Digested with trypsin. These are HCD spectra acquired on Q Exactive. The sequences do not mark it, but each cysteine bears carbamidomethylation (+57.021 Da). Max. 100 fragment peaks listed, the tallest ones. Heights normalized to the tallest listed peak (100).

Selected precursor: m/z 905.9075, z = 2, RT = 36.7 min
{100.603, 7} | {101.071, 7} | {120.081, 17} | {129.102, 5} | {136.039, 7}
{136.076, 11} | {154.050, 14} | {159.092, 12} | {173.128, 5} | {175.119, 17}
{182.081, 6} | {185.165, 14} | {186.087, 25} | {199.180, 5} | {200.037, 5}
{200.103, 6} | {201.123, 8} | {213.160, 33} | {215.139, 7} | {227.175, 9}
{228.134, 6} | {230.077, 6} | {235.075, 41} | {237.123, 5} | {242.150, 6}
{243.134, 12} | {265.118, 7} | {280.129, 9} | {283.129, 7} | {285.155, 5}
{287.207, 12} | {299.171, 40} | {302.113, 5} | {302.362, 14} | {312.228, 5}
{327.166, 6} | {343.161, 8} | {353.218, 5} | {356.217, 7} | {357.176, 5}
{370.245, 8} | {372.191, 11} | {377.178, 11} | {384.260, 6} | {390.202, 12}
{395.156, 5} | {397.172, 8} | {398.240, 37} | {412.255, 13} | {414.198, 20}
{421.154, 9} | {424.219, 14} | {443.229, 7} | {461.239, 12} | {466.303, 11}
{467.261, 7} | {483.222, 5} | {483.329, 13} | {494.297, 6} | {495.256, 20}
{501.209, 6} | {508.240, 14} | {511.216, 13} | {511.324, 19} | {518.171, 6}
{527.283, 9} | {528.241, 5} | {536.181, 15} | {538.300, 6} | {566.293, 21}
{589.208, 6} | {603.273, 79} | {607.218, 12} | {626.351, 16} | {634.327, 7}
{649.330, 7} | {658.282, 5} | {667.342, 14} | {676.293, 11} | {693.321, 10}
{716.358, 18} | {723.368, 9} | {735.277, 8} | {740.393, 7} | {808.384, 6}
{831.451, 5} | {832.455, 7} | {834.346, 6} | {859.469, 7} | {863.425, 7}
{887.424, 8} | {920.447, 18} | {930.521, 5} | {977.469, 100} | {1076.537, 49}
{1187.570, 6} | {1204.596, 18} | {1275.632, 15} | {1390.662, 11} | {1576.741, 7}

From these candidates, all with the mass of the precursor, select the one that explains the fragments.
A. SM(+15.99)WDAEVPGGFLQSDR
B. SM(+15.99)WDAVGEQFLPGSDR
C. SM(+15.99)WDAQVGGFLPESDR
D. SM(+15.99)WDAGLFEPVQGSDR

SM(+15.99)WDAQVGGFLPESDR, option C.

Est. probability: 99%
Annotation:
101.07  immonium Q
120.08  immonium F
159.09  immonium W
175.12  y1
235.08  b2
285.16  internal-QVG
299.17  internal-AQV
377.18  y3
414.20  internal-DAQV
421.15  b3
501.21  internal-WDAQ
518.17  b4-H2O
536.18  b4
589.21  b5-H2O
603.27  y5
607.22  b5
716.36  y6
735.28  b6
834.35  b7
863.43  y7
920.45  y8
977.47  y9
1076.54  y10
1187.57  y11-NH3
1204.60  y11
1275.63  y12
1390.66  y13
1576.74  y14